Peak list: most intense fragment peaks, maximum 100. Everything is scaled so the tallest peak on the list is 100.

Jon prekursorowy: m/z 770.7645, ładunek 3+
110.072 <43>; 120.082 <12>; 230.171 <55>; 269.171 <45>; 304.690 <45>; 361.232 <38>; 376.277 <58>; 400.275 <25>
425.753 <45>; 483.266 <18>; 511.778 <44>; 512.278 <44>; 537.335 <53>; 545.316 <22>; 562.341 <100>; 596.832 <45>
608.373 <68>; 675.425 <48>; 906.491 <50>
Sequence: [+229.1629]-VAHALEN[+0.9840]GLGVIAC[+57.0215]IGEK[+229.1629]
Probability: 99%
Elemental formula: C96[13C]8H174N24[15N]2O30S | Theoretical neutral mass: 2309.2819 Da | Mass error: -4.4 ppm | Intensity explained: 99% | Bond coverage: 12 of 17 | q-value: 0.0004 | Protein: Triosephosphate isomerase B (tpi1b, Q90XG0) | Position in protein: 113-130 | Protein's organism: Danio rerio | Precursor neutral mass: 2309.272 Da
Peak identities:
y1: 376.28
y3: 562.34
y4: 675.43
y6: 906.49
b2: 400.28
b3: 537.34
b3 2+: 269.17
b4: 608.37
b4 2+: 304.69
b5 2+: 361.23
b6 2+: 425.75
b7 2+: 483.27
b8 2+: 511.78
b10 2+: 596.83
y3-NH3: 545.32
Imm-H: 110.07
intact tag: 230.17
b8 2+ iso1: 512.28

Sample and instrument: The biological material was derived from Danio rerio. Experimental condition: material: liver; time: 21 days exposure. The digest was prepared with trypsin. Mass spectrometer used: Q Exactive.